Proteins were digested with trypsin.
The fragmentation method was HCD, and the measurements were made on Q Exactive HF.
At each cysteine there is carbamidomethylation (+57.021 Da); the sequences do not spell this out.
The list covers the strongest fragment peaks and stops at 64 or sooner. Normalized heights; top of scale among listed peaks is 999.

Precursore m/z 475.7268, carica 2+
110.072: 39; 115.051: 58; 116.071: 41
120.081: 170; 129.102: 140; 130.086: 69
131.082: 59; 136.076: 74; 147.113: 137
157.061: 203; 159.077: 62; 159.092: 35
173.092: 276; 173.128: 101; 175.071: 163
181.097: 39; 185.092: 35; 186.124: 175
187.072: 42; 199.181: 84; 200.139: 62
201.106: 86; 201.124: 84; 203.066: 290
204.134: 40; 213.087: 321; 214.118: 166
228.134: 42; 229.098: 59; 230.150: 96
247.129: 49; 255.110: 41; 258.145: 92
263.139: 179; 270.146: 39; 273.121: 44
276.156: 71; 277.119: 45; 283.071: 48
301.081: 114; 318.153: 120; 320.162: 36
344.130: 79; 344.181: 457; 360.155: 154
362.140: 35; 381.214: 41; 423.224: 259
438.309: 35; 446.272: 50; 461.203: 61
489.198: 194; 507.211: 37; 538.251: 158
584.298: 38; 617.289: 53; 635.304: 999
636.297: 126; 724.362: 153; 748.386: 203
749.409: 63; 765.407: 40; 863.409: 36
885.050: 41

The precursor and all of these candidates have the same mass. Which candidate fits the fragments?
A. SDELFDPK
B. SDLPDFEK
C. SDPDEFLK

Option: B; peptide: SDLPDFEK.

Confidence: 99%
Fragment annotation:
* 147.113 = y1+
* 276.156 = y2+
* 423.224 = y3+
* 538.251 = y4+
* 635.304 = y5+
* 318.153 = y5++
* 748.386 = y6+
* 863.409 = y7+
* 203.066 = b2+
* 129.102 = y1-H2O+
* 130.086 = y1-NH3+
* 258.145 = y2-H2O+
* 617.289 = y5-H2O+
* 175.071 = a2+
* 360.155 = int PDF
* 489.198 = int PDFE
* 120.081 = immonium F